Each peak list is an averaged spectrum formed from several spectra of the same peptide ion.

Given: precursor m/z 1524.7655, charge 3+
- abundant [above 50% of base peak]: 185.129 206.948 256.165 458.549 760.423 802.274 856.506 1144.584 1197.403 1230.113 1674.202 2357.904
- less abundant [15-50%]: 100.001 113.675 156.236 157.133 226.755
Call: ALAFSEIN(deam)QQLYQLLN(deam)GLDVVYHAQGEYAYADVIVNSALEK (prob. 55%)
Matched peaks: a2 = 157.133; b2 = 185.129; b3 = 256.165; y7 = 760.423; y8-NH3 = 856.506

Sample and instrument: Sample species: Escherichia coli. The fragmentation method was HCD.